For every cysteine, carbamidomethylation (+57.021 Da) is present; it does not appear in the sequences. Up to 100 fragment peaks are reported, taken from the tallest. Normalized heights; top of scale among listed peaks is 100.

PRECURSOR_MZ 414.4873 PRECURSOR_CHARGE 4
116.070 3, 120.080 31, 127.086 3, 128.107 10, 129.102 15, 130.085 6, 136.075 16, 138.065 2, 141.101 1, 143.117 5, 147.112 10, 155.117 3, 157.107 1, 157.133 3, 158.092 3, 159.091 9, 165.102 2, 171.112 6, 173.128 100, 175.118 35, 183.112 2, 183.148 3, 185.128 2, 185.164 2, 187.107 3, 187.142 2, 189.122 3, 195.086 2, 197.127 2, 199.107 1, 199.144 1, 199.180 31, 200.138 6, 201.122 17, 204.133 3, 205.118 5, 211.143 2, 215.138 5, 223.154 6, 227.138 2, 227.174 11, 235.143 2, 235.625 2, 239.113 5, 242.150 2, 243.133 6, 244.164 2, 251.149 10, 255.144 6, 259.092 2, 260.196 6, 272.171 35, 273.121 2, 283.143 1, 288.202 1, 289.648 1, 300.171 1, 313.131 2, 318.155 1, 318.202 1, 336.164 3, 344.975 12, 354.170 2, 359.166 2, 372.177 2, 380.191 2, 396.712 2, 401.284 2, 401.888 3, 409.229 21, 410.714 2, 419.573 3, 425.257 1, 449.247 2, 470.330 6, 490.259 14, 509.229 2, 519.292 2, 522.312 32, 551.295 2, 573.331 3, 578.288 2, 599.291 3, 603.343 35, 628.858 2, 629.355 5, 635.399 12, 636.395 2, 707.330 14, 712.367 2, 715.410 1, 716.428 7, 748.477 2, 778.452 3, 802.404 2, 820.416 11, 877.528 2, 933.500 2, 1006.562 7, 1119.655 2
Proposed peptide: TVPTHLEELILHPR
Estimated confidence: almost certain
Close rivals: nothing close
Modified residues: none; Calculated mass: 1653.9202 Da; Error: -0.1 ppm; Explained intensity: 58%; Bonds covered: 11 of 13; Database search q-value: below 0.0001; Precursor neutral mass: 1653.920 Da
Ions assigned: y1 175.118; y2 272.171; y3 409.229; y3(2+) 205.118; y4 522.312; y5 635.399; y5(2+) 318.202; y6 748.477; y7 877.528; y8 1006.562; y9 1119.655; y10(2+) 628.858; y10(3+) 419.573; b2 201.122; y1-H2O 157.107; y1-NH3 158.092; y2-NH3 255.144; b2-H2O 183.112; a2 173.128; PT-CO internal 171.112; VP internal 197.127; PT internal 199.107; LI-CO internal 199.180; LE-CO internal 215.138; HL-CO internal 223.154; LI internal 227.174; TH internal 239.113; LE internal 243.133; HL internal 251.149; EE internal 259.092; PTH-H2O internal 318.155; PTH internal 336.164; LEE internal 372.177; HLE internal 380.191; PTHL internal 449.247; HLEE internal 509.229; PTHLE internal 578.288; PTHLEE internal 707.330

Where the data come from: The sample was sourced from Phaeodactylum tricornutum. The sample: material: cells. Cleavage enzyme: trypsin. Recorded on Q Exactive Plus.